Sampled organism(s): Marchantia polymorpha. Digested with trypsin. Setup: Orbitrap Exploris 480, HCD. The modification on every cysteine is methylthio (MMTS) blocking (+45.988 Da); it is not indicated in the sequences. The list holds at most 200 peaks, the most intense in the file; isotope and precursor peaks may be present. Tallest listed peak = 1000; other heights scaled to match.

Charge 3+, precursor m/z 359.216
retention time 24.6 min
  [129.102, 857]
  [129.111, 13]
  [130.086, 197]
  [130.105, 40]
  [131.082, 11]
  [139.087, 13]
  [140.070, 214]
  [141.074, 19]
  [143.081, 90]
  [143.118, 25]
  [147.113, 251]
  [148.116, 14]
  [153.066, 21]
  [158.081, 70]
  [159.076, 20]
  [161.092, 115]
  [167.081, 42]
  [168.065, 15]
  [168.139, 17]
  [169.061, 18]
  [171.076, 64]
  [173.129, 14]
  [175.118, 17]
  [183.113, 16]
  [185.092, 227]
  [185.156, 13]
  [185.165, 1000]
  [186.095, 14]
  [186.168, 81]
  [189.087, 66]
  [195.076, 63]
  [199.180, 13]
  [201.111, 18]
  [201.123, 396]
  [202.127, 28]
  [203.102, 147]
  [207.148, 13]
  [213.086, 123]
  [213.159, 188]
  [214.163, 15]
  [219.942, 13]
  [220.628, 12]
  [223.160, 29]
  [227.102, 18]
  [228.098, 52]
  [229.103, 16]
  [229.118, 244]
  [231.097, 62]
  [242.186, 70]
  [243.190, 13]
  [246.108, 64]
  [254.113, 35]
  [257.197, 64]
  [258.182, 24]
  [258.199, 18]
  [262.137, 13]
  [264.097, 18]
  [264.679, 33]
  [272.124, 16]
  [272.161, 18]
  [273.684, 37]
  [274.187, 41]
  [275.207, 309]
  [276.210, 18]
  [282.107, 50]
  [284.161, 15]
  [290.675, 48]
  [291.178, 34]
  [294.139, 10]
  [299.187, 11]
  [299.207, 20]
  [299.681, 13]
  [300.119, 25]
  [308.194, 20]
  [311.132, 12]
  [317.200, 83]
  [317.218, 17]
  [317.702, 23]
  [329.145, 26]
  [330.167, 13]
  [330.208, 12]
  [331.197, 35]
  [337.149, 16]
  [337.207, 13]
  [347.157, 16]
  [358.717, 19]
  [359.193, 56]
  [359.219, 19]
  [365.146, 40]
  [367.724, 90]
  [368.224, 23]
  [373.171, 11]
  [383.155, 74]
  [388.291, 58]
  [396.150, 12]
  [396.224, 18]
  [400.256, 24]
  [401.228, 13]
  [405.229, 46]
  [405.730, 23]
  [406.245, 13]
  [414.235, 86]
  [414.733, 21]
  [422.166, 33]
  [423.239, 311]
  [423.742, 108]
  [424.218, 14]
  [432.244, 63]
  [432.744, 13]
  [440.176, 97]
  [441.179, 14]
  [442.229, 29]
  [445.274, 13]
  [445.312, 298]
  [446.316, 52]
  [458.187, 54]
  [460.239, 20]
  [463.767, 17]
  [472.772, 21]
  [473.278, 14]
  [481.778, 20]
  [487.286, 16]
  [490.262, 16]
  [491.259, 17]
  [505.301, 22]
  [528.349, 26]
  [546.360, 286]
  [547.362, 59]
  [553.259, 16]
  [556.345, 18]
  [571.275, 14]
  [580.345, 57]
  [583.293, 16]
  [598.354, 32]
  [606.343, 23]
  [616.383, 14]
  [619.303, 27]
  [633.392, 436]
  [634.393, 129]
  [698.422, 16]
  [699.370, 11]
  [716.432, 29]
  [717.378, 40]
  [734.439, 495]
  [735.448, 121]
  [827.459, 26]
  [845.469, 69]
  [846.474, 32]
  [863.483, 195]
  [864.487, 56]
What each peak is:
147.113  y1 +K
275.207  y2 +K
388.291  y3 +L
445.312  y4 +G
223.160  y4²⁺
546.360  y5 +T
273.684  y5²⁺
633.392  y6 +S
317.200  y6²⁺
734.439  y7 +T
367.724  y7²⁺
863.483  y8 +E
432.244  y8²⁺
481.778  y9²⁺ +V
213.159  b2 +LV
129.102  y1-H2O
130.086  y1-NH3
257.197  y2-H2O
258.182  y2-NH3
528.349  y5-H2O
264.679  y5-H2O²⁺
308.194  y6-H2O²⁺
716.432  y7-H2O
845.469  y8-H2O
423.239  y8-H2O²⁺
472.772  y9-H2O²⁺
185.165  a2
359.219  precursor³⁺
131.082  int(TG-CO)
159.076  int(TG)
161.092  int(TS-CO)
171.076  int(TS-H2O)
189.087  int(TS)
201.123  int(VE-CO)
203.102  int(ET-CO)
213.086  int(ET-H2O)
228.098  int(STG-H2O)
229.118  int(VE)
231.097  int(ET)
242.186  int(LK)
246.108  int(STG)
272.161  int(TGL)
299.207  int(GLK)
330.167  int(VET)
347.157  int(TSTG)
359.193  int(STGL)
400.256  int(TGLK)
130.105  y1-H2O M+1
148.116  y1 M+1
186.168  a2 M+1
202.127  int(VE-CO) M+1
214.163  b2 M+1
229.103  int(STG-H2O) M+1
243.190  int(LK) M+1
258.199  y2-H2O M+1
276.210  y2 M+1
317.702  y6²⁺ M+1
368.224  y7²⁺ M+1
423.742  y8-H2O²⁺ M+1
432.744  y8²⁺ M+1
446.316  y4 M+1
473.278  y9-H2O²⁺ M+1
547.362  y5 M+1
634.393  y6 M+1
735.448  y7 M+1
846.474  y8-H2O M+1
864.487  y8 M+1
Leading candidate: LVETSTGLKK (99%)
Molecular formula: C47H86N12O16 | Calculated monoisotopic mass: 1074.6285 Da | Bonds covered: 9 of 9 | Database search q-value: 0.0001 | Measured neutral mass: 1074.626 Da | Order taken from the database: none